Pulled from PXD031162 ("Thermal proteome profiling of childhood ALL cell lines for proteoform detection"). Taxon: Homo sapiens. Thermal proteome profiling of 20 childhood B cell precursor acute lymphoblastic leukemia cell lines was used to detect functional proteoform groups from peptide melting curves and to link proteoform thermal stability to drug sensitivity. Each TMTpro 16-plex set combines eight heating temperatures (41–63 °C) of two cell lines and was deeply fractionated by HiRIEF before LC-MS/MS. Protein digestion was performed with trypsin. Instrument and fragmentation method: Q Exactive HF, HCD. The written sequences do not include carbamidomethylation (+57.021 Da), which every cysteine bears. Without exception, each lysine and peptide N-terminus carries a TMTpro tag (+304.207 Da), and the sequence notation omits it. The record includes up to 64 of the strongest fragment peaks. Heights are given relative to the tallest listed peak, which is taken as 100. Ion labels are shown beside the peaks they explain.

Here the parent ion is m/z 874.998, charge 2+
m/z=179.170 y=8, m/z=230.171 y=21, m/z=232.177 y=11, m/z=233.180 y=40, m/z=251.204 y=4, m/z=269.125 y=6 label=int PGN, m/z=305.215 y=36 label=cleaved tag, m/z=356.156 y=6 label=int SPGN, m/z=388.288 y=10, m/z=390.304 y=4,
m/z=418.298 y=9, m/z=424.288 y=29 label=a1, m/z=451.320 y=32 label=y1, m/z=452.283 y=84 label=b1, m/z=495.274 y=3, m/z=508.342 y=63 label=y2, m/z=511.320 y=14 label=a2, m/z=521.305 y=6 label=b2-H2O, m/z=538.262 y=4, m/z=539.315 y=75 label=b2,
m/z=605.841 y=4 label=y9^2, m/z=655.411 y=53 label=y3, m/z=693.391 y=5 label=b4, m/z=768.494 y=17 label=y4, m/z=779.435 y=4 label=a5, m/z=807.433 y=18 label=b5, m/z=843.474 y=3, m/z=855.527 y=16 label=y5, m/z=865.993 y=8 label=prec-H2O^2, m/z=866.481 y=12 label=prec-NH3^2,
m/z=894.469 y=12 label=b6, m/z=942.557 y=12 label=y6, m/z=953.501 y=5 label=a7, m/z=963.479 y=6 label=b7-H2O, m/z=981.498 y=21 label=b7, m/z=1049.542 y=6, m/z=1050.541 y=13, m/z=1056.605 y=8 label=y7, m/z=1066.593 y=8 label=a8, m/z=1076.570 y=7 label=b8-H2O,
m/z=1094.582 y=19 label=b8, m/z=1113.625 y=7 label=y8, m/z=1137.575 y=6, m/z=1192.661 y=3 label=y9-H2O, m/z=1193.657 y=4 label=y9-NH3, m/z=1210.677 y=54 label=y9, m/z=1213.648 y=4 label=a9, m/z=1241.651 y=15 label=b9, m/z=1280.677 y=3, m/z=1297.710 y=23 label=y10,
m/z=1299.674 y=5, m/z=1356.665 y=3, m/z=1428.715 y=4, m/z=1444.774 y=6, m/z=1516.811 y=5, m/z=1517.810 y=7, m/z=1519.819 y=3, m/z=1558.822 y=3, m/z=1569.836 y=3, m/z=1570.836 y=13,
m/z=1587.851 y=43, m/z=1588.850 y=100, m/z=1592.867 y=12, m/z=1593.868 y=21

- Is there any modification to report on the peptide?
  None.

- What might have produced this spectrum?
  FSPGNSSLFGK (0.99)

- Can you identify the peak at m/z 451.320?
  The peak at m/z 451.320 is assigned to y1, which represents the last residue (K), charge 1+.

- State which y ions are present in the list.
  y1, y2, y3, y4, y5, y6, y7, y8, y9 and y10.